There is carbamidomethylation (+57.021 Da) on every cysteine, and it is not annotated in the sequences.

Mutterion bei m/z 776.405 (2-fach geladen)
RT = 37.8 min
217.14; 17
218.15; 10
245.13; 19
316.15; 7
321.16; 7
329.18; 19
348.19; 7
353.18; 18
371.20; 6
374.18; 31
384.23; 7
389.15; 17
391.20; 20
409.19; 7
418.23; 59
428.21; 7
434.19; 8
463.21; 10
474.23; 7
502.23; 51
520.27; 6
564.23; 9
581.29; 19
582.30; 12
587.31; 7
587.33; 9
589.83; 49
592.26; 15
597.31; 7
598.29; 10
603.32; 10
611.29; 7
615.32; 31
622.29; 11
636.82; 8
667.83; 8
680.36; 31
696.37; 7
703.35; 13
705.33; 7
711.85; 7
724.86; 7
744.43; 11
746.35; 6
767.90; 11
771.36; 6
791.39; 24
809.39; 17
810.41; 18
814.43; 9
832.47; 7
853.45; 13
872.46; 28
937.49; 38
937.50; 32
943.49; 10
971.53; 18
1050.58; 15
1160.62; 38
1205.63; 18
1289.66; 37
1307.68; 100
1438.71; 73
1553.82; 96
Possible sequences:
#1 IMEQIKEVYAEAK, probability 99%
Elemental formula: C69H114N16O22S
Theoretical neutral mass: 1550.8014 Da
Explained intensity: 66%
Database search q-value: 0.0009
Source protein: UPF0335 protein CCNA_03428 (CCNA_03428, B8H4R9)
Position in protein: 37-49
Protein's organism: Caulobacter vibrioides
Residues whose order the peaks leave open: none
Matched peaks: 217.14 a2 | 218.15 y2 | 245.13 b2 | 329.18 y3-H2O | 374.18 b3 | 389.15 int MEQ | 418.23 y4 | 428.21 b7-NH3^2+ | 502.23 b4 | 520.27 int KEVY | 581.29 y5 | 589.83 y10^2+ | 597.31 b5-H2O | 598.29 b5-NH3 | 603.32 b10^2+ | 615.32 b5 | 667.83 b11^2+ | 680.36 y6 | 703.35 b12^2+ | 767.90 parent-NH3^2+ | 791.39 y7-H2O | 809.39 y7 | 872.46 b7 | 937.50 y8 | 971.53 b8 | 1050.58 y9 | 1160.62 y10-H2O | 1205.63 b10 | 1289.66 y11-H2O | 1307.68 y11 | 1438.71 y12

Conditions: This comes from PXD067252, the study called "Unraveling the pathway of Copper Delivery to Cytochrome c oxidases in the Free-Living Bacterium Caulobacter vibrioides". The sample originates from Caulobacter vibrioides NA1000. Proteolytic enzyme: trypsin. What were the spectra measured on? timsTOF Pro.